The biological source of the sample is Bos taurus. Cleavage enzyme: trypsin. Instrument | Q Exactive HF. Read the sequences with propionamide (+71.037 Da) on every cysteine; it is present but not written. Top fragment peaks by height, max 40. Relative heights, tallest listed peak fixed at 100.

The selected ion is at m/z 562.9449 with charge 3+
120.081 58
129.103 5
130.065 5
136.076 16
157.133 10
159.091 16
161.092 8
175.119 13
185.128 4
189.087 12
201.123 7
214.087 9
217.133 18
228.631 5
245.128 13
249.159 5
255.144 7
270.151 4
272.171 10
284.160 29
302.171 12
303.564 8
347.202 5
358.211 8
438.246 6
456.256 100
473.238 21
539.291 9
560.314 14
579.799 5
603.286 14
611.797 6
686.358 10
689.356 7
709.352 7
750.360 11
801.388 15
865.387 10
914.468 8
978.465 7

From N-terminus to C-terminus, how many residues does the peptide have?
It has 14 residues.

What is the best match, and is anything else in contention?
1) TSIYPFLDFM(ox)PSPR (99%)

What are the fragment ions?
{"y1+": 175.119, "y2+": 272.171, "y4+": 456.256, "y4++": 228.631, "y5+": 603.286, "y6+": 750.360, "y7+": 865.387, "y8+": 978.465, "y10++": 611.797, "b2+": 189.087, "b3+": 302.171, "b6+": 709.352, "y2-NH3+": 255.144, "y4-H2O+": 438.246, "y5-CH4SO+": 539.291, "y6-CH4SO+": 686.358, "y7-CH4SO+": 801.388, "y8-CH4SO+": 914.468, "y10-CH4SO++": 579.799, "b3-H2O+": 284.160, "a2+": 161.092, "internal-SI": 201.123, "internal-PF-CO": 217.133, "internal-PF": 245.128, "internal-PFL": 358.211, "internal-PFLD": 473.238, "immonium F": 120.081, "immonium Y": 136.076}

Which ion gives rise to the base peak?
The m/z 456.256 peak is y4+, meaning the last 4 residues (PSPR), charge 1+.

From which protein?
Biotinidase (BTD, A6QQ07), residues 105 to 118.

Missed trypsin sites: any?
No site was missed.

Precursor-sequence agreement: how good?
Calculated m/z 562.9447 implies an error of +0.3 ppm.